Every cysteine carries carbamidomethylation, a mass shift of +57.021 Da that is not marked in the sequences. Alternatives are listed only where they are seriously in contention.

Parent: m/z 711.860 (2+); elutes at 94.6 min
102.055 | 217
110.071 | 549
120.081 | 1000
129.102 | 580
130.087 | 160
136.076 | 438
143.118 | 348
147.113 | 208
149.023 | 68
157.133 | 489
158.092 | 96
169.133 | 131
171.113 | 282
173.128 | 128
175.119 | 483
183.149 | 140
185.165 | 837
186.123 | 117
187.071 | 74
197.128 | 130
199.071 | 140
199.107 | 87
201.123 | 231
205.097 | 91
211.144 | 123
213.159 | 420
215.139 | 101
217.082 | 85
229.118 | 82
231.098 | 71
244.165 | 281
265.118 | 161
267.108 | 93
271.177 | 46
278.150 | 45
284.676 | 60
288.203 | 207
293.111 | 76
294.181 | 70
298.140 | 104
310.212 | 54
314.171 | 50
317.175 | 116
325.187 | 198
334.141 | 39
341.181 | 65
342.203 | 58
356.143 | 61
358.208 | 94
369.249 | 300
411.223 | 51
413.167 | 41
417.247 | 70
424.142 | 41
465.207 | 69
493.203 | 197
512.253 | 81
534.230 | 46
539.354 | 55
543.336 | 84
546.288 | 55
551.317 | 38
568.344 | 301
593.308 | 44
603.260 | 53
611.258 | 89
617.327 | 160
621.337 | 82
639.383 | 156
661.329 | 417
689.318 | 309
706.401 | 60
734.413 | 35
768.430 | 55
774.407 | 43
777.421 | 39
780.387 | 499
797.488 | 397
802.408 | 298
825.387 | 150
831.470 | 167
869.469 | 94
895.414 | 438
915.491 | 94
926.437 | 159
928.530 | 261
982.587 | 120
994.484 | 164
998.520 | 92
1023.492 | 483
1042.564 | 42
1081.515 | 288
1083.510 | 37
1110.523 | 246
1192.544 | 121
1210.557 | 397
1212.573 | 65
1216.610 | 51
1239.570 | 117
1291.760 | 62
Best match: LVESVDYAEELR (99%)
Modified residues: none | Chemical formula: C62H99N15O23 | Theoretical neutral mass: 1421.7038 Da | Share of listed intensity explained: 29% | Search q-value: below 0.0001 | Protein match: Putative DNAj (Hsp40) homolog, subfamily C, member (G4V985) | Residues: 167-178 | Organism: Schistosoma mansoni | Neutral mass: 1421.705 Da | Residues the ladder does not order: L1-V2
Assignments: immonium E = 102.06 | immonium Y = 136.08 | y1-NH3 = 158.09 | y1 = 175.12 | a2 = 185.17 | b2 = 213.16 | y2-NH3 = 271.18 | y2 = 288.20 | b3 = 342.20 | b4-H2O = 411.22 | y3 = 417.25 | y4 = 546.29 | y5 = 617.33 | y6 = 780.39 | y7 = 895.41 | y8 = 994.48 | y9 = 1081.52 | y10-H2O = 1192.54 | y10 = 1210.56
Further peaks fit a co-eluting peptide: ALESPTLTCFER [z=2] - b3 = 314.17 | y4 = 611.26 | y6 = 825.39 | y7 = 926.44 | y8 = 1023.49 | y9 = 1110.52 | y10 = 1239.57

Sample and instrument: Material from Schistosoma mansoni was analysed. Experimental condition: material: male head; time: adult, 45 days after mouse infection; sex: male. Proteins were subjected to digestion with trypsin.